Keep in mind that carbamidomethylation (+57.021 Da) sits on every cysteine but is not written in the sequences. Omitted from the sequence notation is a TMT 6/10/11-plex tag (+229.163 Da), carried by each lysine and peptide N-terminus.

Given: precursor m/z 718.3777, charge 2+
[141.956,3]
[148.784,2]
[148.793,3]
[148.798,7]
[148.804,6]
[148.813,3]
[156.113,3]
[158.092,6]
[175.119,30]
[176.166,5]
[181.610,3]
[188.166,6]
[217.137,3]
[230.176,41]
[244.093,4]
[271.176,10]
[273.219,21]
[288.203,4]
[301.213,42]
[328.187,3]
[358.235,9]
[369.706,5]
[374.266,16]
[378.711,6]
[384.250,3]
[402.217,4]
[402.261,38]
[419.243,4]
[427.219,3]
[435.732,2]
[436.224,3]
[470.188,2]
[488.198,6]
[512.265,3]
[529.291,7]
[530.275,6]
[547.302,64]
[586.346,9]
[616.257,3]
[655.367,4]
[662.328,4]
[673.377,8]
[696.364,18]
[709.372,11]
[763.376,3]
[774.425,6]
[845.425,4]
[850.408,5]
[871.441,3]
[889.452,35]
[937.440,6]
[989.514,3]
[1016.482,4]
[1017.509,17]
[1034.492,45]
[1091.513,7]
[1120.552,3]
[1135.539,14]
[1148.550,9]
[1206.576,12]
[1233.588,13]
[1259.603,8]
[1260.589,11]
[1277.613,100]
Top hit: ATPSSTDQMLR
Estimated confidence: 99%
Modifications: only the fixed ones | Calculated monoisotopic mass: 1434.7340 Da | Error: +4.8 ppm | Bond coverage: 10 of 10 | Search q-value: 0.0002 | Source protein: Sigma-E factor regulatory protein RseB (rseB, P0AFY0) | Species: Escherichia coli | Order not shown by the fragments: none
Identified fragments:
[141.956,3] unknown
[148.784,2] unknown
[148.793,3] unknown
[148.798,7] unknown
[148.804,6] unknown
[148.813,3] unknown
[156.113,3] unknown
[158.092,6] y1-NH3
[175.119,30] y1
[176.166,5] unknown
[181.610,3] unknown
[188.166,6] unknown
[217.137,3] unknown
[230.176,41] unknown
[244.093,4] int DQ
[271.176,10] y2-NH3
[273.219,21] unknown
[288.203,4] y2
[301.213,42] unknown
[328.187,3] unknown
[358.235,9] unknown
[369.706,5] unknown
[374.266,16] unknown
[378.711,6] unknown
[384.250,3] unknown
[402.217,4] y3-NH3
[402.261,38] unknown
[419.243,4] y3
[427.219,3] unknown
[435.732,2] unknown
[436.224,3] unknown
[470.188,2] unknown
[488.198,6] int PSSTD
[512.265,3] unknown
[529.291,7] y4-H2O
[530.275,6] y4-NH3
[547.302,64] y4
[586.346,9] unknown
[616.257,3] int PSSTDQ
[655.367,4] b5-H2O
[662.328,4] y5
[673.377,8] b5
[696.364,18] unknown
[709.372,11] prec-H2O++
[763.376,3] y6
[774.425,6] b6
[845.425,4] unknown
[850.408,5] y7
[871.441,3] b7-H2O
[889.452,35] b7
[937.440,6] y8
[989.514,3] a8
[1016.482,4] y9-H2O
[1017.509,17] b8
[1034.492,45] y9
[1091.513,7] unknown
[1120.552,3] a9
[1135.539,14] y10
[1148.550,9] b9
[1206.576,12] unknown
[1233.588,13] unknown
[1259.603,8] unknown
[1260.589,11] unknown
[1277.613,100] unknown

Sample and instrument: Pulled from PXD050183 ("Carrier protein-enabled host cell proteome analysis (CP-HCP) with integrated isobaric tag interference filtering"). The sample was taken from Escherichia coli. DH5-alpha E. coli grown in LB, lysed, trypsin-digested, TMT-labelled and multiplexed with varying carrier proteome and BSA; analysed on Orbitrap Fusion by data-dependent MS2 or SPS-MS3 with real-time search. Sample conditions: strain: DH5-alpha; material: cell lysate digest; medium: LB broth. Digest: trypsin. Setup: Orbitrap Fusion, HCD.